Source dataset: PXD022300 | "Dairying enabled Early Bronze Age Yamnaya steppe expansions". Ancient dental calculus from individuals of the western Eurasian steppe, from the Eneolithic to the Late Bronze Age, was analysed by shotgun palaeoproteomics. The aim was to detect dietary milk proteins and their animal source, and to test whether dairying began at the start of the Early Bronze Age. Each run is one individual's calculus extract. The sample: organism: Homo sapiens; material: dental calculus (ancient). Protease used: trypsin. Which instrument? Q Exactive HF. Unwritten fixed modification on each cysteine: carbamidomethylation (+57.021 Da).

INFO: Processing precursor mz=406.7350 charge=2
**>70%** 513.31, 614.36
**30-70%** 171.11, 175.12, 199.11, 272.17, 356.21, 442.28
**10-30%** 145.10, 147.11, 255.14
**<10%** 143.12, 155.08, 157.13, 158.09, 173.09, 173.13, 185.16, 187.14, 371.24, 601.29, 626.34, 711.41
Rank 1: TPTAAVPR
Certainty: 99%
Elemental formula: C35H61N11O11
Calculated mass: 811.4552 Da
Precursor error: +0.3 ppm
Bonds covered: 7 of 7
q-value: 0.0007
Neutral mass: 811.455 Da
Peak assignments: 145.10 [internal TA-28]; 155.08 [internal TA-18]; 158.09 [y1-17]; 171.11 [a2]; 173.09 [internal TA]; 175.12 [y1]; 199.11 [b2]; 255.14 [y2-17]; 272.17 [y2]; 356.21 [y7^2]; 371.24 [y3]; 442.28 [y4]; 513.31 [y5]; 614.36 [y6]; 711.41 [y7]